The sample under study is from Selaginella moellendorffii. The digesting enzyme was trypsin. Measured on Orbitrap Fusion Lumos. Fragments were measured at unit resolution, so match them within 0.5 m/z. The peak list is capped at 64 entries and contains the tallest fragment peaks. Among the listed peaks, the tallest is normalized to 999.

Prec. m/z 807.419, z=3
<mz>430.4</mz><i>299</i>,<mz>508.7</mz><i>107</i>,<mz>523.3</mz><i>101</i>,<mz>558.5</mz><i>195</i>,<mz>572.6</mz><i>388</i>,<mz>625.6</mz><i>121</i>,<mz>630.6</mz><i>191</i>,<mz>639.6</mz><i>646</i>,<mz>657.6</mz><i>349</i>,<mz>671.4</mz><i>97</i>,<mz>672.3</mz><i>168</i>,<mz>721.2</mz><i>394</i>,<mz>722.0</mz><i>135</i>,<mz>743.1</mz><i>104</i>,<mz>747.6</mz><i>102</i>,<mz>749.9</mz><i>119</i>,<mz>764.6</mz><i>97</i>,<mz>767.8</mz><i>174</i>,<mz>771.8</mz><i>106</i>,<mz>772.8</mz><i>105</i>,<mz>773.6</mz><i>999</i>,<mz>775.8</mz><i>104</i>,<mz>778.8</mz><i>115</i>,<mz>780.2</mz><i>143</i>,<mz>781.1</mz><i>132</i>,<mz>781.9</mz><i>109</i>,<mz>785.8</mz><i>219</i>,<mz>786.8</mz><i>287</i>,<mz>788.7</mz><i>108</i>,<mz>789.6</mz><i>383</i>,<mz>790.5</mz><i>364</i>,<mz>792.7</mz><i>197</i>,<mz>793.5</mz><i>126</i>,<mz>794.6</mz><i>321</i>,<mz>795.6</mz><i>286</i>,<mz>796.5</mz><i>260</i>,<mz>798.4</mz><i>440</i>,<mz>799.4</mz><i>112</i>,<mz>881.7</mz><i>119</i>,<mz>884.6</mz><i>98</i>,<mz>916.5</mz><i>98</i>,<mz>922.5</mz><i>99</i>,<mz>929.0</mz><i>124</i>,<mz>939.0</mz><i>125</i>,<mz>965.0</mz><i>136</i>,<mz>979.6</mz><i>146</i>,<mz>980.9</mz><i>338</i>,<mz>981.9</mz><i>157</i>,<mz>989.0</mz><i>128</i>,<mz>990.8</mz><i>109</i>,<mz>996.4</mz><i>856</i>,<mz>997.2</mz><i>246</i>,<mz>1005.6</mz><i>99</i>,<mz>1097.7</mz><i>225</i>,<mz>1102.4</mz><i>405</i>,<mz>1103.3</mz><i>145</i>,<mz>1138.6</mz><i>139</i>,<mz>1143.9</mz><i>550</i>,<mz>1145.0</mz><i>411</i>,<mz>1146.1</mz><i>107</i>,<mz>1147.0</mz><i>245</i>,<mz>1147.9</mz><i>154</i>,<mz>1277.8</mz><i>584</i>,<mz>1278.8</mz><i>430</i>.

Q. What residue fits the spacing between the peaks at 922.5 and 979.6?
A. The distance between the peaks is 57.1, which fits the residue mass of glycine (G), 57.0.

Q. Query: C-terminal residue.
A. It is lysine (K).

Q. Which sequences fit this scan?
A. KVTDKPIVVYPNSGETFDPDAK
Posterior probability: 99%
Runners-up: none found

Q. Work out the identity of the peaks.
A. 430.4 (y4) | 922.5 (y8) | 979.6 (y9) | 1277.8 (y12) | 639.6 (y12^2) | 721.2 (y13^2) | 1147.0 (y21^2) | 881.7 (b8) | 980.9 (b9) | 1143.9 (b10) | 939.0 (b17^2) | 996.4 (b18^2) | 1102.4 (b20^2) | 764.6 (b7-18) | 572.6 (b10^2 or b5) | 981.9 (b9 M+1) | 1145.0 (b10 M+1) | 1278.8 (y12 M+1)

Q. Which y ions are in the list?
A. y4, y8, y9, y12, y13 and y21.

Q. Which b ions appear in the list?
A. b8, b9, b10, b17, b18 and b20.